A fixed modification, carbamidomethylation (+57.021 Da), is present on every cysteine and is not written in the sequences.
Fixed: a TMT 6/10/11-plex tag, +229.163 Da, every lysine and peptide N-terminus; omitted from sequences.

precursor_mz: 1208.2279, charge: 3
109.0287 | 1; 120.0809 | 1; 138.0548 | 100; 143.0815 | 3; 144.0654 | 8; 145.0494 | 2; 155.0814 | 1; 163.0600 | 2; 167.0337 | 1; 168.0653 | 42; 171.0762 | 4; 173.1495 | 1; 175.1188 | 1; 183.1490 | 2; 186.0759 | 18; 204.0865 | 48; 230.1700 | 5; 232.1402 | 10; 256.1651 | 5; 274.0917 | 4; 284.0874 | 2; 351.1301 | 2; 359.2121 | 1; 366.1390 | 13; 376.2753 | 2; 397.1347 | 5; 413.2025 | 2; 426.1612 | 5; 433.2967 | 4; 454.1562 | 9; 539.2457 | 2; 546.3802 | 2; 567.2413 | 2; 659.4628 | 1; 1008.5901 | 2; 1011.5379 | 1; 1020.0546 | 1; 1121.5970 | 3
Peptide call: EAGN(HexNAc3Hex6)ITTDGYEILGK selected as M+2 - 0.90
Cleavages seen: 6 of 14
From protein: Collagen alpha-1(XII) chain (COL12A1, Q99715)
Protein positions: 2676-2690
Order taken from the database: A2-D8, G9-E11
Assigned peaks: oxonium HexNAc fragment 138.0548; oxonium HexNAc fragment 144.0654; oxonium HexNAc-2H2O 168.0653; oxonium HexNAc-H2O 186.0759; oxonium HexNAc 204.0865; intact tag 230.1700; b1 359.2121; oxonium HexHexNAc 366.1390; y1 376.2753; y2 433.2967; y3 546.3802; y4 659.4628; y7 1008.5901; Y0²⁺ 1020.0546; Y1²⁺ 1121.5970

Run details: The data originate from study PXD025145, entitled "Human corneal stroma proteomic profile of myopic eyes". Sample origin: Homo sapiens. Lenticule stroma pooled, SDT lysis, FASP trypsin digestion, TMT labelling (6 channels), high-pH reversed-phase fractionation; nano-LC C18, Q Exactive positive mode, data-dependent top-10 HCD. Conditions of this sample: run type: fraction series; material: corneal stroma tissue (surgical lenticule); clinical group: myopia; tmt channels: low myopia (3 pools) and high myopia (3 pools); fraction: fraction 5. The proteins underwent trypsin digestion. Fragmentation by HCD; spectra measured on Q Exactive.